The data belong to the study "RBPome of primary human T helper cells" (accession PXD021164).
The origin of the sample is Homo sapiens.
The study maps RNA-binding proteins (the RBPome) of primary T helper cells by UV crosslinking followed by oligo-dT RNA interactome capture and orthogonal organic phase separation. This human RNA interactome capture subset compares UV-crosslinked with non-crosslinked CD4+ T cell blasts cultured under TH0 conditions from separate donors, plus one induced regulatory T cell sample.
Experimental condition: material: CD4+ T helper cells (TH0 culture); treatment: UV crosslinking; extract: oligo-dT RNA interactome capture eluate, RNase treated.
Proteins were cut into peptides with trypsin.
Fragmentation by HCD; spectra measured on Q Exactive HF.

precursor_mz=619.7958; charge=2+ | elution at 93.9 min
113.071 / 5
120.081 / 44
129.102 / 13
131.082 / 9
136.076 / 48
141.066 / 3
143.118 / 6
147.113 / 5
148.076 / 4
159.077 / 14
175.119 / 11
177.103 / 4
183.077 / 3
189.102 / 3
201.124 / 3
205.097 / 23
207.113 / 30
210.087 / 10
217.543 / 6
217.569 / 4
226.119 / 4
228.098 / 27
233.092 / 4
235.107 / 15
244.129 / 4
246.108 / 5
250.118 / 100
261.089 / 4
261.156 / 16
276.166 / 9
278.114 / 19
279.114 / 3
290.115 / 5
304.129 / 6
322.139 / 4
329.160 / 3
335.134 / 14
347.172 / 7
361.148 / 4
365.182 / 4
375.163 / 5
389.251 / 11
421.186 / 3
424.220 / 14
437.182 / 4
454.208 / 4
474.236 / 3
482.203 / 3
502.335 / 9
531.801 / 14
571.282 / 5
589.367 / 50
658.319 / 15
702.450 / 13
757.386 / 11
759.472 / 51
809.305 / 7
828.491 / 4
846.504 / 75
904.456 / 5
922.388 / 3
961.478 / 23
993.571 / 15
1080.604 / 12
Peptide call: [+57.0215]-GYGFVSFYNK
Match probability: 70%
Neutral mass: 1237.577 Da
Explained peaks: 120.081 imm(F), 129.102 y1-H2O, 136.076 imm(Y), 147.113 y1, 244.129 y2-NH3, 250.118 a2, 261.156 y2, 278.114 b2, 335.134 b3, 424.220 y3, 454.208 a4, 482.203 b4, 571.282 y4, 658.319 y5, 757.386 y6, 904.456 y7, 961.478 y8